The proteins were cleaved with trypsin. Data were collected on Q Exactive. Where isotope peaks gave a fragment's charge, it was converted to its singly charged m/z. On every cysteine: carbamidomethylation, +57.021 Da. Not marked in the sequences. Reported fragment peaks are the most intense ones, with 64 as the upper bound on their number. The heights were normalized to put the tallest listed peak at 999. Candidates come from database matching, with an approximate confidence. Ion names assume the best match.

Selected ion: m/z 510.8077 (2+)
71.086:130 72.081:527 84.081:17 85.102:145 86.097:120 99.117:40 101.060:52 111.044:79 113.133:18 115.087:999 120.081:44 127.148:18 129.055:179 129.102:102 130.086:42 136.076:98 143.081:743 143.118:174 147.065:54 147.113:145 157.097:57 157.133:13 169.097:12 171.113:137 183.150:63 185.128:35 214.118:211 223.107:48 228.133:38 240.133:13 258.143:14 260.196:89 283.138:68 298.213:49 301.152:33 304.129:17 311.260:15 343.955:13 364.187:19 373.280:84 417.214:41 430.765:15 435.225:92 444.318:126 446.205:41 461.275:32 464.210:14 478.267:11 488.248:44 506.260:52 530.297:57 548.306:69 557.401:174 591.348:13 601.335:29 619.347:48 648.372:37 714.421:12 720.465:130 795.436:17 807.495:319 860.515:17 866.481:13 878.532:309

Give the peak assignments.
y1+ +K: 147.11
y2+ +L: 260.20
y3+ +L: 373.28
y4+ +A: 444.32
y5+ +L: 557.40
y6+ +Y: 720.47
y7+ +S: 807.50
y8+ +A: 878.53
b1+ +(carb)-V: 143.08
b2+ +A: 214.12
b3+ +S: 301.15
b4+ +Y: 464.21
y1-H2O+: 129.10
y1-NH3+: 130.09
y8-H2O+: 860.52
y8-H2O++: 430.77
b3-H2O+: 283.14
b4-H2O+: 446.21
a1+: 115.09
int(LA-CO): 157.13
int(LA): 185.13
int(LAL): 298.21
int(SYL): 364.19
int(ASYL): 435.23
int(YLAL): 461.28
imm. V: 72.08
imm. K-NH3: 84.08
imm. L/I: 86.10
imm. Y: 136.08

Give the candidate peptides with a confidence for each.
(carb)-VASYLALLK
Conf.: probable, 85%
Competing matches: other, outside chance, 15%

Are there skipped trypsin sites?
Missed sites: 0.

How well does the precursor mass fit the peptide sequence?
Referenced to the computed m/z of 510.8080, the error is -0.7 ppm.

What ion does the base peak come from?
The ion at m/z 115.087 is a1+, corresponding to the first residue (V), charge 1+, minus CO.